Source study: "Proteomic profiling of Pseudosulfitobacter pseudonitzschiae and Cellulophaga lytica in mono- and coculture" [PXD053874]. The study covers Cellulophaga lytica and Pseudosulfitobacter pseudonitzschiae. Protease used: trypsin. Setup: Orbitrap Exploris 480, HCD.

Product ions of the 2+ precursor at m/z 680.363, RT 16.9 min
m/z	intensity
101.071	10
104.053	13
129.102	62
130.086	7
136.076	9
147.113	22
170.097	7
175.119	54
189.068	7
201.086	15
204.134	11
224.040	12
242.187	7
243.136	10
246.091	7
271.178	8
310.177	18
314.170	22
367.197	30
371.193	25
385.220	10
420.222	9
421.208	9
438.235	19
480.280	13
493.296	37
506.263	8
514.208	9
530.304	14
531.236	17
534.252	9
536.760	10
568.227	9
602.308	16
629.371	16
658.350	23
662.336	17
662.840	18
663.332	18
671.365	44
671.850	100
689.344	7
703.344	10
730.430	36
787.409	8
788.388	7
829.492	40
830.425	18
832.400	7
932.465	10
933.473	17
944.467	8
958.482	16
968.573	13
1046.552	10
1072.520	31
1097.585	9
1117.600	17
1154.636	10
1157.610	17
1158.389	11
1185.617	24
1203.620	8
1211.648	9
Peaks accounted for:
- y1 +R, 175.119
- y4 +QNL, 530.304
- y5 +V, 629.371
- y6 +T, 730.430
- y7 +V, 829.492
- y8 2+ +R, 493.296
- b2 +MG, 189.068
- b3 +G, 246.091
- b5 +ER, 531.236
- b8 +VTV, 830.425
- b9 +Q, 958.482
- b10 +N, 1072.520
- b10 2+, 536.760
- b11 +L, 1185.617
- y2-NH3, 271.178
- y3-NH3, 385.220
- y8-NH3, 968.573
- y9-NH3, 1097.585
- y10-NH3, 1154.636
- y11-NH3, 1211.648
- b5-NH3, 514.208
- a11, 1157.610
- precursor-H2O 2+, 671.365
- precursor-NH3 2+, 671.850
- imm Q, 101.071
- imm M, 104.053
Leading candidate: MGGERVTVQNLR
Conf.: firm
Lower-ranked matches: none close
PTMs: none; Cleavages seen: 10 of 11; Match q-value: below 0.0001; Protein match: Large ribosomal subunit protein uL3 (rplC, F0REZ2); Location: 165-176; Taxon: Cellulophaga lytica; Observed mass: 1358.711 Da; Order taken from the database: M1-G2